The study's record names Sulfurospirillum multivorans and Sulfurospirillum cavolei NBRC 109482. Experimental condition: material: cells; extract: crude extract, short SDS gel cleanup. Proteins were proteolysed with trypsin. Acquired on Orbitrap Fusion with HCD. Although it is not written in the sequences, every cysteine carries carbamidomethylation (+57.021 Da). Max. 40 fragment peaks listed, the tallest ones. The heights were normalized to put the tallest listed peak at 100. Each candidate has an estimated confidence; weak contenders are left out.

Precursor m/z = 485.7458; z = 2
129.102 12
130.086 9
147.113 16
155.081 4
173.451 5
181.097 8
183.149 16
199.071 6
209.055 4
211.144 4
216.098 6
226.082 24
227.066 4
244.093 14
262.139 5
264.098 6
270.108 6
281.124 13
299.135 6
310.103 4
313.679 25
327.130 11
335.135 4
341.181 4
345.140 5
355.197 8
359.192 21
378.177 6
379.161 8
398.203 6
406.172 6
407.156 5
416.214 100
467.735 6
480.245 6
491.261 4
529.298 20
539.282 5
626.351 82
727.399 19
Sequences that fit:
1) ENTPIGPDK - 99%
Modified residues: none
Formula: C41H67N11O16
Calculated mass: 969.4767 Da
Explained intensity: 81%
Cleavages seen: 7 of 8
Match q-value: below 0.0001
Source protein: RNA helicase (SMUL_2938, A0AA86APR5)
Organism: Sulfurospirillum multivorans
Observed mass: 969.477 Da
Assigned peaks: {"y1": 147.113, "y2": 262.139, "y3": 359.192, "y4": 416.214, "y5": 529.298, "y6": 626.351, "y6^2": 313.679, "y7": 727.399, "b2": 244.093, "b3": 345.140, "y1-18": 129.102, "y1-17": 130.086, "y3-18": 341.181, "y4-18": 398.203, "y7-18^2": 355.197, "b2-18": 226.082, "b2-17": 227.066, "b3-18": 327.130, "a2": 216.098, "int(GP)": 155.081, "int(PI-28)": 183.149, "int(PI)": 211.144, "int(GPD)": 270.108, "int(PIGPD)": 480.245}